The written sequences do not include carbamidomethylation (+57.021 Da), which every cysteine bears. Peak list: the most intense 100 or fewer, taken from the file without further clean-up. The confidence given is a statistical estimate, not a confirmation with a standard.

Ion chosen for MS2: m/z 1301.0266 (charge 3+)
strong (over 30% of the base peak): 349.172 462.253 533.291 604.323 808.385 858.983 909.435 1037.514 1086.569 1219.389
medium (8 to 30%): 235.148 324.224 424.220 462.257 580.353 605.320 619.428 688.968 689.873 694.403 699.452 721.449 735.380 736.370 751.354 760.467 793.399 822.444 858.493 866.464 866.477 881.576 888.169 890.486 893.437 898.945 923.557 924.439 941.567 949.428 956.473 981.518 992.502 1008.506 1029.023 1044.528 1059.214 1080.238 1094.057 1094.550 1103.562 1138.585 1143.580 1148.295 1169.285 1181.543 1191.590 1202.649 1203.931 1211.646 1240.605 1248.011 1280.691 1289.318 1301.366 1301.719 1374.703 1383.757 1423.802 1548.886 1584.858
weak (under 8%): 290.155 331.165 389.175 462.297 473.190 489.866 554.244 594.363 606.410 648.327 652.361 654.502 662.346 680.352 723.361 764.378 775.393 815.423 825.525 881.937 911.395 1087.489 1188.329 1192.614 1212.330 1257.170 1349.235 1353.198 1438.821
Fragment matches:
331.165 → y3-H2O
349.172 → y3
462.257 → y4
533.291 → y5
604.323 → y6
648.327 → y13^2
751.354 → y7
793.399 → b13^2
808.385 → y8
866.477 → y17^2
909.435 → y9
1008.506 → y10
1029.023 → b17^2
1103.562 → y11-H2O
1191.590 → y12-NH3
1280.691 → y24^2
Suggested sequence: YFSFPGELLMRMLQMLVLPLIISSLVTGM[Oxidation]AALDSK
P(correct): 90%
PTMs: oxidation on M29; Formula: C179H294N40O48S4; Calculated mass: 3900.0677 Da; Precursor mass error: -2.5 ppm; Backbone bonds with an ion: 13 of 34; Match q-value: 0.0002; Organism: Rattus norvegicus

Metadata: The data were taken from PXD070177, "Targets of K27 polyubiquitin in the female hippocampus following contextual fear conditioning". The sample originates from Rattus norvegicus. The sample: strain: Sprague-Dawley; material: dorsal hippocampus CA1; extract: K27 polyubiquitin immunoprecipitation; sex: female. The protease used was trypsin. Instrument of acquisition: Bruker Daltonics timsTOF series.